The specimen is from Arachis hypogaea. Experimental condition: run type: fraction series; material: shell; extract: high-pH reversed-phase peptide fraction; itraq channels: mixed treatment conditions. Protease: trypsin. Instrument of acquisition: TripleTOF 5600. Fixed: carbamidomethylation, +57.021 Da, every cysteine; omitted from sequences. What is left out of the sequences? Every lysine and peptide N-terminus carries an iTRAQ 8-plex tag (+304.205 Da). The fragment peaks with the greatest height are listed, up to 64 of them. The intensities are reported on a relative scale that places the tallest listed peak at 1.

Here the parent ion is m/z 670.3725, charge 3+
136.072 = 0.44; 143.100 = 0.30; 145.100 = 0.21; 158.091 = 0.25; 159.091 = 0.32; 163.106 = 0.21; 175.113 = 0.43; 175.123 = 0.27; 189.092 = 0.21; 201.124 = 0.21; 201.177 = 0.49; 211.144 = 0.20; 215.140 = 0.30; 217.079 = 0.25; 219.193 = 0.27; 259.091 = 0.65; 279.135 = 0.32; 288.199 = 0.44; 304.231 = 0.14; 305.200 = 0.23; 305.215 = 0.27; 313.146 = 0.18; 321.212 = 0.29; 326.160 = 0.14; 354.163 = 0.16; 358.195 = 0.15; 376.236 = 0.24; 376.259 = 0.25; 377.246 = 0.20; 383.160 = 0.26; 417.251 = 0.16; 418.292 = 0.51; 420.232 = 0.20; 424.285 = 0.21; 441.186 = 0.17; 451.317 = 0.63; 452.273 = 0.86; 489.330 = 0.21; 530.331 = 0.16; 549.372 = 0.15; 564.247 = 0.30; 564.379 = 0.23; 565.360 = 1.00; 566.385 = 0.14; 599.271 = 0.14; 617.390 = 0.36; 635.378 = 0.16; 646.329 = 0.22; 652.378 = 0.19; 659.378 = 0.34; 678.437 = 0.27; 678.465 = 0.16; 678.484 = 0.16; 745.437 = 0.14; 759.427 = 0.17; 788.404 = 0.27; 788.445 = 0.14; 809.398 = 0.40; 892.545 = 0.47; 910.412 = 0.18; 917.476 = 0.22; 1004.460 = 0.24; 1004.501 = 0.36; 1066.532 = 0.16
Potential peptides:
- FILVDISEEEIELR (99%)
Modified residues: only the fixed ones | Calculated monoisotopic mass: 2008.1035 Da | Mass error: -3.9 ppm | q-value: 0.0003 | Order not shown by the fragments: V4-D5, S7-E8, L13-R14
Annotated peaks: 158.091 = y1-NH3, 288.199 = y2, 417.251 = y3, 424.285 = a1, 452.273 = b1, 530.331 = y4, 565.360 = b2, 659.378 = y5, 678.437 = b3, 788.404 = y6, 892.545 = b5, 1004.501 = y8